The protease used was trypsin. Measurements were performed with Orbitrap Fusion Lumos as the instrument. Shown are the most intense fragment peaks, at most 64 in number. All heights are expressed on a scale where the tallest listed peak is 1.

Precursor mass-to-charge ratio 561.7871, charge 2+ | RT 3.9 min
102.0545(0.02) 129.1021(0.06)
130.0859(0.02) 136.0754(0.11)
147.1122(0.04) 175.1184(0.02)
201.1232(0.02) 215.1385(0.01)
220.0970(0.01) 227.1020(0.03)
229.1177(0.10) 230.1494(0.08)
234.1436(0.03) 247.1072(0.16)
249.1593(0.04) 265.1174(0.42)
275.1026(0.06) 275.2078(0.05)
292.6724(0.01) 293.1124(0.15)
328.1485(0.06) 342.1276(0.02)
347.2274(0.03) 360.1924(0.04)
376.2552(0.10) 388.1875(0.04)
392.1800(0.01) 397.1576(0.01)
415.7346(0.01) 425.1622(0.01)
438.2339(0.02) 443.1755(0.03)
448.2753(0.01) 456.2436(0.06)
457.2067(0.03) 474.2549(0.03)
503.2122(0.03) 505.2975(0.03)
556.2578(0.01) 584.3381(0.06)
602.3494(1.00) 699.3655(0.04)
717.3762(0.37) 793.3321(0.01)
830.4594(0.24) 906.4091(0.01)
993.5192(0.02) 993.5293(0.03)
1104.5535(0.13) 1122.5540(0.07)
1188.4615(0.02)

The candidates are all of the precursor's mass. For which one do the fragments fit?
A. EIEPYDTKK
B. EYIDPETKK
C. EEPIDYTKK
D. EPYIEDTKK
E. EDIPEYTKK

Choice B (EYIDPETKK). The number of matched b and y ions is 4 for A, 10 for B, 4 for C, 5 for D and 4 for E.

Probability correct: 0.99
Peak identities: 147.1122 (y1), 275.2078 (y2), 376.2552 (y3), 505.2975 (y4), 602.3494 (y5), 717.3762 (y6), 830.4594 (y7), 415.7346 (y7++), 993.5293 (y8), 293.1124 (b2), 129.1021 (y1-H2O), 130.0859 (y1-NH3), 584.3381 (y5-H2O), 292.6724 (y5-H2O++), 699.3655 (y6-H2O), 275.1026 (b2-H2O), 388.1875 (b3-H2O), 503.2122 (b4-H2O), 102.0545 (a1), 265.1174 (a2), 201.1232 (int. ID-CO), 227.1020 (int. PE), 229.1177 (int. ID), 230.1494 (int. TK), 328.1485 (int. PET), 342.1276 (int. DPE), 392.1800 (int. YID), 443.1755 (int. DPET), 456.2436 (int. PETK), 136.0754 (Imm-Y)